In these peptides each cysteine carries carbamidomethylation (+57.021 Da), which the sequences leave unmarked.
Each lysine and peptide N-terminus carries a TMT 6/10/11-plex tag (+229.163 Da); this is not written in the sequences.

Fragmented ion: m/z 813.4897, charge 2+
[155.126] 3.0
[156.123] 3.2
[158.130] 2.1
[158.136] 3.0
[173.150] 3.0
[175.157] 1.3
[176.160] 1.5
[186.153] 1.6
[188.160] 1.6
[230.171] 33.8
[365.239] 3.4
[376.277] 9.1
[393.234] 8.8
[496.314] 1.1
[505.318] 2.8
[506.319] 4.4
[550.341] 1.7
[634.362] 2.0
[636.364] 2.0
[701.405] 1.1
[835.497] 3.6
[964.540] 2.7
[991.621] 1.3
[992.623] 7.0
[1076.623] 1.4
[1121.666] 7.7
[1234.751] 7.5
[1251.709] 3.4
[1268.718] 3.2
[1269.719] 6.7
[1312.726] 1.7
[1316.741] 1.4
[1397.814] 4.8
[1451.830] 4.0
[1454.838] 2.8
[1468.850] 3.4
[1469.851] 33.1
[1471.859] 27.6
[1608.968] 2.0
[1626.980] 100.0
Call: YLEKEEK
Conf.: 99%
Other candidates: none found
PTMs: only the fixed ones | Calculated monoisotopic mass: 1624.9645 Da | Share of listed intensity explained: 26% | Cleavages seen: 6 of 6 | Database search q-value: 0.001 | Protein: Serine palmitoyltransferase 1 (SPTLC1, O15269) | Position in protein: 431-437 | Species: Homo sapiens | Neutral mass: 1624.965 Da
Interpreted peaks:
- 230.171: cleaved tag
- 376.277: y(1)
- 393.234: b(1)
- 1121.666: b(5)
- 992.623: b(4)
- 506.319: b(2)
- 365.239: a(1)
- 505.318: y(2)
- 634.362: y(3)
- 991.621: y(4)
- 496.314: y(4)²⁺

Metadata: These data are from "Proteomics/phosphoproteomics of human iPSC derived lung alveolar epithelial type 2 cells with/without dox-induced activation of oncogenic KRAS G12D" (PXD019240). The sample was sourced from Homo sapiens. Conditions of this sample: strain: iPSC line with NKX2-1 GFP and SFTPC tdTomato reporters; material: iPSC-derived alveolar epithelial type 2 cells; genotype: doxycycline-inducible KRAS G12D in AAVS1; extract: whole proteome; tmt mix: doxycycline vs vehicle. Proteolysis: trypsin. Instrument | Q Exactive HF-X. The peak lists were processed by MaxQuant, which moves fragments of known charge to their 1+ m/z.